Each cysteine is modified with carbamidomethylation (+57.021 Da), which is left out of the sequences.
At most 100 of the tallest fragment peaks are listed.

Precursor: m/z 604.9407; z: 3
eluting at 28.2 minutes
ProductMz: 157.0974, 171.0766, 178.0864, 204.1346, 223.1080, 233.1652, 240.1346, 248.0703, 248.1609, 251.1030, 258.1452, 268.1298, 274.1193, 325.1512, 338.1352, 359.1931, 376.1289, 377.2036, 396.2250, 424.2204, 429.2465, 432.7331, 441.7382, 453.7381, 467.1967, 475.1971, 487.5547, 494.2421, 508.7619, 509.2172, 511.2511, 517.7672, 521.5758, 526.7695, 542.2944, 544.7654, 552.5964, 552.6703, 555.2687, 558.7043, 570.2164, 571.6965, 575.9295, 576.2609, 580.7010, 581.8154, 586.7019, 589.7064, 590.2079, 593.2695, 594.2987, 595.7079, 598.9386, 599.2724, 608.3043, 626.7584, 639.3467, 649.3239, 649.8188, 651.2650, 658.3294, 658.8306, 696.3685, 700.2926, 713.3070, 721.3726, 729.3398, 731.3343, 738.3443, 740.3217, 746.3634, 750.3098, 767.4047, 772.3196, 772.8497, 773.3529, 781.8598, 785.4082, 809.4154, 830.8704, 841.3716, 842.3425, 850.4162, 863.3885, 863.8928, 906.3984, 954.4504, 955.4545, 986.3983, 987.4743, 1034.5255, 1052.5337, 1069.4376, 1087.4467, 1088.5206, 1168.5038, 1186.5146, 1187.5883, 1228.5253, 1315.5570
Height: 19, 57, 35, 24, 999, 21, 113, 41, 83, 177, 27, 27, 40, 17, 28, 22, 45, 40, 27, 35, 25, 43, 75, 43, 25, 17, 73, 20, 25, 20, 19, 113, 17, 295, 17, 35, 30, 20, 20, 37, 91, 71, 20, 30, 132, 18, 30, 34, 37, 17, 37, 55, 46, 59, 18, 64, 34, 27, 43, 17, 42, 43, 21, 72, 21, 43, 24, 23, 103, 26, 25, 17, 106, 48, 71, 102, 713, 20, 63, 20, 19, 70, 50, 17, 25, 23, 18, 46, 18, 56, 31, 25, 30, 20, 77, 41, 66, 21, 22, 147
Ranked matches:
#1 SYSCQVTHEGSTVEKT [99%]
Chemical formula: C74H117N21O30S
Theoretical neutral mass: 1811.7996 Da
Explained intensity: 54%
Backbone bonds with an ion: 11 of 15
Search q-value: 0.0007
Order taken from the database: G10-V13, K15-T16
Annotated peaks:
  248.1609 y2+
  377.2036 y3+
  721.3726 y7+
  850.4162 y8+
  987.4743 y9+
  494.2421 y9++
  1088.5206 y10+
  544.7654 y10++
  1187.5883 y11+
  594.2987 y11++
  658.3294 y12++
  738.3443 y13++
  781.8598 y14++
  521.5758 y14+++
  863.3885 y15++
  575.9295 y15+++
  251.1030 b2+
  338.1352 b3+
  359.1931 y3-H2O+
  649.3239 y12-H2O++
  649.8188 y12-NH3++
  729.3398 y13-H2O++
  772.8497 y14-H2O++
  773.3529 y14-NH3++
  223.1080 a2+
  598.9386 p-H2O+++
  240.1346 internal-EK-H2O
  248.0703 internal-SC
  258.1452 internal-EK
  376.1289 internal-SCQ
  475.1971 internal-SCQV
  576.2609 y15+++ 13C
  599.2724 p-H2O+++ 13C
  658.8306 y12++ 13C
  863.8928 y15++ 13C

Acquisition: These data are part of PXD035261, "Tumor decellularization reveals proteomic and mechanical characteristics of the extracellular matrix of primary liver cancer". Sample species: Homo sapiens. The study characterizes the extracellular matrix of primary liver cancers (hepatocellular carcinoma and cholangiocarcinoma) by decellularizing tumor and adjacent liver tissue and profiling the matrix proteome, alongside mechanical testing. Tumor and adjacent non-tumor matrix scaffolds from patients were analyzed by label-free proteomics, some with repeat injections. The protease used was trypsin. Fragmentation: HCD; instrument: Orbitrap Fusion Lumos.